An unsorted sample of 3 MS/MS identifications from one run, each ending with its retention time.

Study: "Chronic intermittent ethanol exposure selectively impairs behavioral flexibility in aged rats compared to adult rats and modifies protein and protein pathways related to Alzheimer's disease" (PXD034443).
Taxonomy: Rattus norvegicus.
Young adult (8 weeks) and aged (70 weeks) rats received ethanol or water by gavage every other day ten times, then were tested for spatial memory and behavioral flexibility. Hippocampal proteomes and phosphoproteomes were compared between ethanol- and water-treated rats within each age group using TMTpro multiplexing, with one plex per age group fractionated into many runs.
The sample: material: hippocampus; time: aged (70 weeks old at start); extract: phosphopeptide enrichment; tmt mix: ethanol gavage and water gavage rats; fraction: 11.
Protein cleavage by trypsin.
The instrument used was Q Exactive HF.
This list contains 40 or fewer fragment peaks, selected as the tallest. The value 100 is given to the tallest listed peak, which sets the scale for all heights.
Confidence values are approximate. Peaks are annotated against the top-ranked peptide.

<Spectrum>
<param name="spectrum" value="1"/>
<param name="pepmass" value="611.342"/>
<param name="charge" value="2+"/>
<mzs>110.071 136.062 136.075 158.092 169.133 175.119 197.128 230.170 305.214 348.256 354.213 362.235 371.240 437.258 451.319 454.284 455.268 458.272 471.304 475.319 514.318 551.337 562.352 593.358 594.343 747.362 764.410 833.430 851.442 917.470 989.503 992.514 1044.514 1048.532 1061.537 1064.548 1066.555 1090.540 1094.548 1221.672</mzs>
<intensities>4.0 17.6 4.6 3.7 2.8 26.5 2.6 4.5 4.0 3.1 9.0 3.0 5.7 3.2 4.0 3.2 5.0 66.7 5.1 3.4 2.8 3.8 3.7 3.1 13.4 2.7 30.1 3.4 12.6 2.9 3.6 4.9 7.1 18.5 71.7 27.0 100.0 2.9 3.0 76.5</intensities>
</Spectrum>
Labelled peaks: 158.092 y1-NH3+ | 175.119 y1+ | 305.214 cleaved tag | 354.213 y3-NH3+ | 362.235 b1+ | 371.240 y3+ | 458.272 y4+ | 475.319 b2+ | 562.352 b3+ | 747.362 y7+ | 764.410 b5+ | 833.430 b6-H2O+ | 851.442 b6+ | 1221.672 precursor+
Peptide call: [TMTpro]-GLSSDSPVR
Chance of being right: 0.99
tR = 45.9 min

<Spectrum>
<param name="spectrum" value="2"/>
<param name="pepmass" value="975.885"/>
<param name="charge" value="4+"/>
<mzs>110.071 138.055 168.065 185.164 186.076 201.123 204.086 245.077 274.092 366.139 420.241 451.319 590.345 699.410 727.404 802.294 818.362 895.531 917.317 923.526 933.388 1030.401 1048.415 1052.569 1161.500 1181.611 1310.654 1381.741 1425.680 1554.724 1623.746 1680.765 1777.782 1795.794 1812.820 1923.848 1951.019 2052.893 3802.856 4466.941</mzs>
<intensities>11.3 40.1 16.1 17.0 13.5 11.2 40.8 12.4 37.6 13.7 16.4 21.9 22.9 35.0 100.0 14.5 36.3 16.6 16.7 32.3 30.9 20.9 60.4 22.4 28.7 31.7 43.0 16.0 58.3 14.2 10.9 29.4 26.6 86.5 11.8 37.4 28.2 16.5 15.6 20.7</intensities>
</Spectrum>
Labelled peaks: 110.071 H immonium | 245.077 ED internal | 420.241 b1+ | 590.345 b3+ | 699.410 a4+ | 727.404 b4+ | 818.362 y7+ | 895.531 a6+ | 923.526 b6+ | 933.388 y8+ | 1030.401 y9-H2O+ | 1048.415 y9+ | 1052.569 b7+ | 1161.500 y10+ | 1181.611 b8+ | 1310.654 b9+ | 1425.680 b10+ | 1554.724 b11+ | 1623.746 b12-H3PO4+ | 1680.765 b13-H3PO4+ | 1795.794 b14-H3PO4+ | 1923.848 b15-H3PO4+ | 2052.893 b16-H3PO4+
Peptide call: [TMTpro]-DLGHPVEEEDES[Phospho]GDQEDDDDELDDGDRDQDI
Chance of being right: 0.99
tR = 82.0 min

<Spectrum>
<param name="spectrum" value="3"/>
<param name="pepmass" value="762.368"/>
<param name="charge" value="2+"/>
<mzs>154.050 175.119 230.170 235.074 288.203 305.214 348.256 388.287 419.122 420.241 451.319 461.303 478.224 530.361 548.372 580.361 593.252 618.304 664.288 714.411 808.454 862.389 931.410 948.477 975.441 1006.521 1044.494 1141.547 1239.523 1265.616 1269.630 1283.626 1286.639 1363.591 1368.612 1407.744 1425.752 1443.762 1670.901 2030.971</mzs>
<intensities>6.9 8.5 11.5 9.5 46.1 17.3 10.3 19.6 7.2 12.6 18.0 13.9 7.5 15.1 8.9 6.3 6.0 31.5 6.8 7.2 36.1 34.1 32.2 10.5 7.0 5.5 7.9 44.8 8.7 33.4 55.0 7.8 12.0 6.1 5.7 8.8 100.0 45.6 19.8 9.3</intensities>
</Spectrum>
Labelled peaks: 305.214 cleaved tag | 420.241 b1+ | 451.319 y1+ | 580.361 y2+ | 618.304 b3-H3PO4+ | 808.454 y4+ | 1006.521 y6-H3PO4+
Peptide call: [TMTpro]-DES[Phospho]PMEK[TMTpro]
Chance of being right: 0.99
tR = 56.8 min